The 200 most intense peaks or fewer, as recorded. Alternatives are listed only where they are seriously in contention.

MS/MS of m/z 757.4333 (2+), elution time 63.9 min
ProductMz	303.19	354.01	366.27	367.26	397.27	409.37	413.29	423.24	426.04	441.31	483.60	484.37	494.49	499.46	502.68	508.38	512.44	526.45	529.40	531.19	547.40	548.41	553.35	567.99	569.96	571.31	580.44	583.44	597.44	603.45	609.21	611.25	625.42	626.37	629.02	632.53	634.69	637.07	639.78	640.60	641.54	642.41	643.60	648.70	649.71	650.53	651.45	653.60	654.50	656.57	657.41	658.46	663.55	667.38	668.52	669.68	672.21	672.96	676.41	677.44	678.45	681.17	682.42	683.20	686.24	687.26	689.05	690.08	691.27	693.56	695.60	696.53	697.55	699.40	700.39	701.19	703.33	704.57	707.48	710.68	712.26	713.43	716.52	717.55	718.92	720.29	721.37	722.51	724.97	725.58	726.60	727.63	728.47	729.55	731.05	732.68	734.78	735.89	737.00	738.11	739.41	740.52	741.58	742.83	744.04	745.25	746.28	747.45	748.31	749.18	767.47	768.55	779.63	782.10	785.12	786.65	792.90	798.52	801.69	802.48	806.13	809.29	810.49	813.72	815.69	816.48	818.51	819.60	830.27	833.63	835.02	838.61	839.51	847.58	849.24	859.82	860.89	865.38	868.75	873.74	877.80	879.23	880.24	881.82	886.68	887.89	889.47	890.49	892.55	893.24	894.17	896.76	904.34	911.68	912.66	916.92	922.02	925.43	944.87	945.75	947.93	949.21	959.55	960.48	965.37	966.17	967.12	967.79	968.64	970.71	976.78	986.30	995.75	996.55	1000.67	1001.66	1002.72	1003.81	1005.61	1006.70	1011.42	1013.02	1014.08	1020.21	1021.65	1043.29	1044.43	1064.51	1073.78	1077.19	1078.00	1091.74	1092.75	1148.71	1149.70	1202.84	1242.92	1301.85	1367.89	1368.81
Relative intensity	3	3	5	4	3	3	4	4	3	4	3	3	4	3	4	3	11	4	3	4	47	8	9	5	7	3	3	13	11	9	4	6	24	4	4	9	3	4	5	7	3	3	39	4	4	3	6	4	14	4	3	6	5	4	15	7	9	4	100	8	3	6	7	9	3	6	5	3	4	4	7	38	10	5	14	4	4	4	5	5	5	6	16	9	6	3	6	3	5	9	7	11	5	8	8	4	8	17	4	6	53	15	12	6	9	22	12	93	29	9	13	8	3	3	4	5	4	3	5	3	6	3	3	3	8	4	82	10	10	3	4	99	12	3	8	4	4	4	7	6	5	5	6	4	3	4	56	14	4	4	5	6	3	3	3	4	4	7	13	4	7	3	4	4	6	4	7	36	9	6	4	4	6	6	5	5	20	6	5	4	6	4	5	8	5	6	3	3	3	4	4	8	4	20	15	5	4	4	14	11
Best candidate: LVVEAIAAAEPFGVK
Certainty: confident
Modifications: none
Precursor error: -2.1 ppm
Assignments: 303.19 [y3 +GVK], 547.40 [y5 +PF], 676.41 [y6 +E], 747.45 [y7 +A], 818.51 [y8 +A], 889.47 [y9 +A], 1002.72 [y10 +I], 1301.85 [y13 +VEA], 441.31 [b4], 512.44 [b5 +A], 625.42 [b6 +I], 696.53 [b7 +A], 767.47 [b8 +A], 838.61 [b9 +A], 967.79 [b10 +E], 1367.89 [b14], 658.46 [y6-H2O], 413.29 [a4], 597.44 [a6], 668.52 [a7], 548.41 [y5 M+1], 626.37 [b6 M+1], 677.44 [y6 M+1], 697.55 [b7 M+1], 748.31 [y7 M+1], 768.55 [b8 M+1], 819.60 [y8 M+1], 839.51 [b9 M+1], 890.49 [y9 M+1], 968.64 [b10 M+1], 1003.81 [y10 M+1], 1368.81 [b14 M+1]

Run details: Conditions of this sample: run type: fraction series; organism: Methanosaeta and Candidatus Velamenicoccus archaeovorus (enrichment culture); material: cells; medium: methanogenic medium with limonene as carbon source; fraction: gel slice 02. Proteins were cut into peptides with trypsin. The instrument in this experiment was LTQ Orbitrap Velos; ions were fragmented by CID. MS2 resolution: low (0.5 m/z tolerance).